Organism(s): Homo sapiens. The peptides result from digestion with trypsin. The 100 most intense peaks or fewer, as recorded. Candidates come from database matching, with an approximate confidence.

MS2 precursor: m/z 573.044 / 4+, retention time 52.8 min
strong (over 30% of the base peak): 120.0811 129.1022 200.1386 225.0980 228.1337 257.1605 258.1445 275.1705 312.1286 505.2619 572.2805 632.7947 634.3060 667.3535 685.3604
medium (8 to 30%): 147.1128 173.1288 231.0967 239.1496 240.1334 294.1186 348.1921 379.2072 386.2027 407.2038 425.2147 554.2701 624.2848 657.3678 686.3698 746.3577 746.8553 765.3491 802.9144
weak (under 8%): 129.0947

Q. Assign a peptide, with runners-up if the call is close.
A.
  SHSIFLINIKQENMETEQK (99%)

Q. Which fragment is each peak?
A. 120.0811 (immonium F) | 129.1022 (y1-H2O) | 147.1128 (y1) | 200.1386 (int IN-CO) | 225.0980 (b2) | 228.1337 (int IN) | 231.0967 (int ET) | 257.1605 (y2-H2O) | 258.1445 (y2-NH3) | 275.1705 (y2) | 294.1186 (b3-H2O) | 312.1286 (b3) | 348.1921 (int SIF) | 386.2027 (y3-H2O) | 407.2038 (b4-H2O) | 425.2147 (b4) | 505.2619 (y4) | 554.2701 (b5-H2O) | 624.2848 (y10-NH3²⁺) | 632.7947 (y10²⁺) | 634.3060 (y5) | 657.3678 (a6) | 667.3535 (b6-H2O) | 685.3604 (b6) | 686.3698 (b6 13C) | 746.3577 (y12²⁺) | 746.8553 (y12²⁺ 13C) | 765.3491 (y6)

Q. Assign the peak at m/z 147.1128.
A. Ion: y1. m/z: 147.1128. Corresponds to the last residue (K), charge 1+.